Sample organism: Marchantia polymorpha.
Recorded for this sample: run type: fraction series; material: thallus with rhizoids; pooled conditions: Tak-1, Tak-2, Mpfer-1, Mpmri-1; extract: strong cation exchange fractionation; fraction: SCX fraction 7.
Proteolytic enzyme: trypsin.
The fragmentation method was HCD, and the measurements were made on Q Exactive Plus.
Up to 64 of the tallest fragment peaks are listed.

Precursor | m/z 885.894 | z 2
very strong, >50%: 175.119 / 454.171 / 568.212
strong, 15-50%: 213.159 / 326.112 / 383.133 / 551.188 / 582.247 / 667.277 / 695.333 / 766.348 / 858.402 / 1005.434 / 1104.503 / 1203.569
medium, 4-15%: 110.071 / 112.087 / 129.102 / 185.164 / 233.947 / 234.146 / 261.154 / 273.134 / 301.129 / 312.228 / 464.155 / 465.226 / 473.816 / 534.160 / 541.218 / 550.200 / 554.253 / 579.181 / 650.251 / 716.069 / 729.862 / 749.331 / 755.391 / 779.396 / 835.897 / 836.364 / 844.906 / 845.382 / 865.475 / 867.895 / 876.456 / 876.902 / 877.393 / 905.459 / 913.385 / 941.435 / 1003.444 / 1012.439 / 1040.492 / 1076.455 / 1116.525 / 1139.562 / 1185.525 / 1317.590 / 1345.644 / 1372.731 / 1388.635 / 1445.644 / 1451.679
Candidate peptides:
* VTDEHIYM(ox)VVNAGC(triox)R [0.90]
Elemental formula: C72H115N21O27S2; Protein match: Aminomethyltransferase, mitochondrial (AXG93_1474s1190, A0A176WBQ4); Location: 565-579; Taxon: Marchantia polymorpha; Measured neutral mass: 1769.773 Da
Annotated peaks: 175.119 (y1), 326.112 (y2), 383.133 (y3), 454.171 (y4), 568.212 (y5), 667.277 (y6), 766.348 (y7), 913.385 (y8), 1076.455 (y9), 836.364 (y14++), 582.247 (b5), 695.333 (b6), 858.402 (b7), 1005.434 (b8), 1104.503 (b9), 1203.569 (b10), 1388.635 (b12), 551.188 (y5-NH3), 650.251 (y6-NH3), 749.331 (y7-NH3), 941.435 (b8-CH4SO), 554.253 (a5), 110.071 (immonium H), 112.087 (immonium R-NH3)